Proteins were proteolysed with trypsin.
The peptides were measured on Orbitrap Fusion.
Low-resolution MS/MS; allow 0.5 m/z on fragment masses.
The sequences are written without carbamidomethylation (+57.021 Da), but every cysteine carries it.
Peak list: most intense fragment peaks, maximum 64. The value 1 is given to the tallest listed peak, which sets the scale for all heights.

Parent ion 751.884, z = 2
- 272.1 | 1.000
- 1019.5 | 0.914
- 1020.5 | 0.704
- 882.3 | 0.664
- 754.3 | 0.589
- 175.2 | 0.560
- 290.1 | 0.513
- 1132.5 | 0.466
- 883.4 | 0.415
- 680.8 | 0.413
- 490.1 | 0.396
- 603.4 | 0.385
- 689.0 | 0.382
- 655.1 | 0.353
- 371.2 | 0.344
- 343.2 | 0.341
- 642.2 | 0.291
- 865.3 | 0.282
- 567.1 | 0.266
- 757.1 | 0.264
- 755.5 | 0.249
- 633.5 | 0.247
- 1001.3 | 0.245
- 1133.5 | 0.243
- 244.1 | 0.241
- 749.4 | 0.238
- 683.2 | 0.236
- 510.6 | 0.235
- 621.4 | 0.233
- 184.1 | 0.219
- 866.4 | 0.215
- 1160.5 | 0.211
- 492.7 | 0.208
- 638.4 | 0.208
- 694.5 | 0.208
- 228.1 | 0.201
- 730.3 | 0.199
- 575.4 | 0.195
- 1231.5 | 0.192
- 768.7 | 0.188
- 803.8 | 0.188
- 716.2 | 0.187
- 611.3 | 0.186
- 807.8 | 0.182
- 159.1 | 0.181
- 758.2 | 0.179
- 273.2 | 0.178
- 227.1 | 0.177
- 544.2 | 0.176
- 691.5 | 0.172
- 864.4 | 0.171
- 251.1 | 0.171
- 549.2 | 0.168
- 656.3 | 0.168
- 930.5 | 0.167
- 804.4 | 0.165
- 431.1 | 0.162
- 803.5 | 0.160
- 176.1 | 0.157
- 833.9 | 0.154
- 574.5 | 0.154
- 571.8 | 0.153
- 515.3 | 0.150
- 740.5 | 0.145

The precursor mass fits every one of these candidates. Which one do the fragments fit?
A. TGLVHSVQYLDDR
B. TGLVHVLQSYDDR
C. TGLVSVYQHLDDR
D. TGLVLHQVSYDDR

Choice D, TGLVLHQVSYDDR.

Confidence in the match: confident
What each peak is: 175.2 is y1, 290.1 is y2, 655.1 is y5, 754.3 is y6, 882.3 is y7, 1019.5 is y8, 1132.5 is y9, 1231.5 is y10, 159.1 is b2, 272.1 is b3, 371.2 is b4, 621.4 is b6, 749.4 is b7, 864.4 is y7-H2O, 865.3 is y7-NH3, 603.4 is b6-H2O, 244.1 is a3, 343.2 is a4, 755.5 is y6 isotope, 883.4 is y7 isotope, 1020.5 is y8 isotope, 1133.5 is y9 isotope